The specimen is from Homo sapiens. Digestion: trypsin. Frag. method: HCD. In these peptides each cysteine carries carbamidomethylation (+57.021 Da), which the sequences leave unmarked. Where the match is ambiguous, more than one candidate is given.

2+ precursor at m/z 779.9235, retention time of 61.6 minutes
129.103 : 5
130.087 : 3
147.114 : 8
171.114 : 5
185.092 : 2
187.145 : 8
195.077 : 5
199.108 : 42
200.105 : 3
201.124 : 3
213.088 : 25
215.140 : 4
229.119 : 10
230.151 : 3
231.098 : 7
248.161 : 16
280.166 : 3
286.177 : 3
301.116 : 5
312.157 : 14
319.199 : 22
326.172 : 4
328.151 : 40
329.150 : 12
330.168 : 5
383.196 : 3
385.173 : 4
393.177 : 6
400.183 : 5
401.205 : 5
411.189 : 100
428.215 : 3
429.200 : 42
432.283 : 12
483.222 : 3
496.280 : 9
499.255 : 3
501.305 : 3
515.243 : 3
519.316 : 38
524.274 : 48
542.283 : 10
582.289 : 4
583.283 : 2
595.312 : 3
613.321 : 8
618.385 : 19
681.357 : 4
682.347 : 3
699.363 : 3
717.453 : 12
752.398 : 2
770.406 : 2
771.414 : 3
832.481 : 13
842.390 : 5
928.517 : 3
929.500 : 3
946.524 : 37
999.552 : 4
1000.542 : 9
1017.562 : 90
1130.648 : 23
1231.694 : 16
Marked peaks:
147.11	y1 +K
248.16	y2 +T
319.20	y3 +A
432.28	y4 +L
519.32	y5 +S
618.39	y6 +V
717.45	y7 +V
832.48	y8 +D
946.52	y9 +N
1017.56	y10 +A
1130.65	y11 +I
1231.69	y12 +T
199.11	b2 +[+42.0106]-GV
328.15	b3 +E
429.20	b4 +T
542.28	b5 +I
613.32	b6 +A
842.39	b8 +ND
129.10	y1-18
130.09	y1-17
230.15	y2-18
501.31	y5-18
928.52	y9-18
929.50	y9-17
999.55	y10-18
1000.54	y10-17
411.19	b4-18
524.27	b5-18
595.31	b6-18
171.11	a2
401.21	a4
771.41	precursor-17^2
187.15	int TI-28
201.12	int SL
213.09	int ET-18
215.14	int TI
229.12	int VE
231.10	int ET
286.18	int TIA
301.12	int AND
312.16	int VET-18
329.15	int NDV
330.17	int VET
400.18	int ANDV
428.22	int NDVV
ID: [+42.0106]-GVETIANDVVSLATK [confident]
Mods: acetylation on the N-terminus
Formula: C67H115N17O25
Mass error: +4.8 ppm
Intensity explained: 91%
Bond coverage: 13 of 14
From protein: Dihydrolipoyllysine-residue acetyltransferase component of pyruvate dehydrogenase complex, mitochondrial (DLAT, P10515)
Position in protein: 533-547
Organism: Homo sapiens
Measured neutral mass: 1557.832 Da
Order taken from the database: G1-V2